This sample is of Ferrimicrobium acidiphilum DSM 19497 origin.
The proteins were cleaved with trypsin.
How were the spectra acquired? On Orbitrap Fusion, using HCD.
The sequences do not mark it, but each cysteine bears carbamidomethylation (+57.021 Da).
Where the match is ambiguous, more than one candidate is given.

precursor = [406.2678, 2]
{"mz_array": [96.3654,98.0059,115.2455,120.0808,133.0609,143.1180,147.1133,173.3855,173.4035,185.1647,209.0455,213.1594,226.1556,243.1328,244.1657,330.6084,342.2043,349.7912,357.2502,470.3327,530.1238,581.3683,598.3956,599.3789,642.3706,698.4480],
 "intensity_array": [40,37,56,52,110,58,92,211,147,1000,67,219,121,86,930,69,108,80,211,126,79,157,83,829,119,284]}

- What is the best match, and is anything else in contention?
  #1 LVQ(+0.98)ILPK 99%

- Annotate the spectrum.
    147.1133 y(1)
  185.1647 a(2)
  213.1594 b(2)
  226.1556 y(2)-18
  243.1328 int. Q(+0.98)I
  244.1657 y(2)
  342.2043 b(3)
  357.2502 y(3)
  470.3327 y(4)
  599.3789 y(5)
  698.4480 y(6)

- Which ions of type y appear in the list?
  y1, y2, y3, y4, y5 and y6.

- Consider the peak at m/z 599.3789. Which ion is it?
  m/z 599.3789 represents y(5), namely the last 5 residues (QILPK), charge 1+.

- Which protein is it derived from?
  Leucine-binding protein domain-containing protein (FEAC_09740, A0A0D8FYA6), residues 407 to 413.

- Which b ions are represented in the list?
  b2 and b3.